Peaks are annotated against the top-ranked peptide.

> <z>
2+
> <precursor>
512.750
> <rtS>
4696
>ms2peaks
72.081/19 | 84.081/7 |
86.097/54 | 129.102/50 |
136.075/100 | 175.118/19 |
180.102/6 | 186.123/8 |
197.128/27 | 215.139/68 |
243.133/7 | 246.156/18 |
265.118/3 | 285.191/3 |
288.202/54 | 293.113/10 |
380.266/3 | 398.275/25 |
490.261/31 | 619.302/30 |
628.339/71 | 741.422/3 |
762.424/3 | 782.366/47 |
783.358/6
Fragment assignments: 175.118 = y1 +R, 288.202 = y2 +L, 490.261 = y4 +SD, 619.302 = y5 +E, 782.366 = y6 +Y, 243.133 = b2 +EI, 215.139 = a2, 265.118 = int. YE-CO, 293.113 = int. YE, 86.097 = L/I immonium, 136.075 = Y immonium
ID: EIYESDLR
How sure: almost certain
Mods: none
Molecular formula: C44H69N11O17
Matched intensity: 63%
Bond coverage: 5 of 7
Protein: Amidophosphoribosyltransferase (purF, Q88LD5)
Organism: Pseudomonas putida
Observed mass: 1023.485 Da

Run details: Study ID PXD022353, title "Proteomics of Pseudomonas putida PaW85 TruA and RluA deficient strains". The biological source of the sample is Pseudomonas putida KT2440. Sample details: strain: PaW85 (KT2440 isogenic); material: whole cells; genotype: truA deletion; medium: M9 glucose + casamino acids; time: mid-log phase. Protease for the digest: trypsin. These spectra were measured on LTQ Orbitrap XL.